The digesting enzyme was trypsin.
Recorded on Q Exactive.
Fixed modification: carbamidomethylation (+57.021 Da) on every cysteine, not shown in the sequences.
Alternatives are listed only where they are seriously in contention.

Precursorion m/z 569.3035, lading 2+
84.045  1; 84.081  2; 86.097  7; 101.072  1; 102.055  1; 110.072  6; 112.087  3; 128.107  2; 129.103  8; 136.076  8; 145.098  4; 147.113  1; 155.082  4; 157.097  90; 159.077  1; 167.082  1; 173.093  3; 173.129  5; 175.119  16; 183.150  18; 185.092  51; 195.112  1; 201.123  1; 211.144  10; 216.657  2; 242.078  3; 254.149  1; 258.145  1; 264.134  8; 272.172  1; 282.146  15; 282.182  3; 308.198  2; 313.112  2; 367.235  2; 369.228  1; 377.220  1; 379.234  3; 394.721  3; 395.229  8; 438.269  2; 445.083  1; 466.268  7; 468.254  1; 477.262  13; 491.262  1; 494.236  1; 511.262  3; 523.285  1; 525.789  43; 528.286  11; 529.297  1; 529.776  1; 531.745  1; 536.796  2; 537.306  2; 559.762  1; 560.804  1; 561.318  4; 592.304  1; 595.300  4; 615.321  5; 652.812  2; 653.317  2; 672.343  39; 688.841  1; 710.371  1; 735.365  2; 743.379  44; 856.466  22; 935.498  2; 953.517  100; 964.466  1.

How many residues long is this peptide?
It has 12 residues.

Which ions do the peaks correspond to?
y1 175.12
y5 528.29
y6 615.32
y7 672.34
y8 743.38
y9 856.47
y10 953.52
y10^2 477.26
y11^2 525.79
b2 185.09
b3 282.15
b4 395.23
b5 466.27
b6 523.29
y5-NH3 511.26
y10-H2O 935.50
y10-H2O^2 468.25
b2-H2O 167.08
b3-H2O 264.13
b4-H2O 377.22
b7-H2O 592.30
a2 157.10
a3 254.15
a4 367.24
a5 438.27
PL-CO internal 183.15
PP internal 195.11
PL internal 211.14
PLA internal 282.18
PPL internal 308.20
PPLA internal 379.23
immonium Q-NH3 84.05
immonium L/I 86.10
immonium Q 101.07
immonium R-NH3 112.09

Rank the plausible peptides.
SPPLAGSPQGAR (firm, 99%)

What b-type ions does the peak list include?
b2, b3, b4, b5 and b6.